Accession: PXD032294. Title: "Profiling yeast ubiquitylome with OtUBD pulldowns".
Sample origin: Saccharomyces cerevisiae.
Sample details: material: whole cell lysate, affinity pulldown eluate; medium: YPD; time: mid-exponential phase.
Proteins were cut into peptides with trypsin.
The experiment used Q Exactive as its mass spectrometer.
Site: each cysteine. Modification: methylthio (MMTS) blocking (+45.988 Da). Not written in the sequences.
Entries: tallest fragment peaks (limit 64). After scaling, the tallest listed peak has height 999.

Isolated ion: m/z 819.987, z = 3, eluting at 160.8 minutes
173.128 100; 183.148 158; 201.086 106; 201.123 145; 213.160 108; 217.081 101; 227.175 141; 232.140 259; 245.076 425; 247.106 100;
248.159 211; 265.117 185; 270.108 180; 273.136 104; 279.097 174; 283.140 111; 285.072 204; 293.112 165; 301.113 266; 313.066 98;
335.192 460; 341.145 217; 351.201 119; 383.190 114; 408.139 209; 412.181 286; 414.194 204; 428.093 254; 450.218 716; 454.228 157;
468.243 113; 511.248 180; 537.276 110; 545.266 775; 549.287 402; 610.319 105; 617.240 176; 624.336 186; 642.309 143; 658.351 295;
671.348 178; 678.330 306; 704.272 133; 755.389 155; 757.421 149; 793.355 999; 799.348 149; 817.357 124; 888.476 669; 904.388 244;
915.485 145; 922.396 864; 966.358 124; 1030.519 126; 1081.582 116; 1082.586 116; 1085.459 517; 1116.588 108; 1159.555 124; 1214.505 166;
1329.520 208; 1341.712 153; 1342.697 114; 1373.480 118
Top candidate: AEGPLCSICYDEYEDEVDSTK (prob. 0.99)
PTMs: only the fixed ones | Intensity explained: 56% | Cleavages seen: 16 of 20 | From protein: Protein SAN1 (SAN1, P22470) | Organism: Saccharomyces cerevisiae | Neutral mass: 2456.939 Da | Order not fixed by the main ion series: A1-E2, G3-L5, T20-K21
Assignments:
mz,ion
248.16,y2
335.19,y3
450.22,y4
549.29,y5
678.33,y6
793.36,y7
922.40,y8
1085.46,y9
1214.51,y10
1329.52,y11
201.09,b2
468.24,b5
617.24,b6
704.27,b7
817.36,b8
966.36,b9
1373.48,b12
904.39,y8-H2O
799.35,b8-H2O
173.13,int. SI-CO
201.12,int. SI
217.08,int. DE-CO
245.08,int. DE
265.12,int. EY-CO
279.10,int. YD
285.07,int. CY-CO
293.11,int. EY
313.07,int. CY
408.14,int. YDE
428.09,int. CYD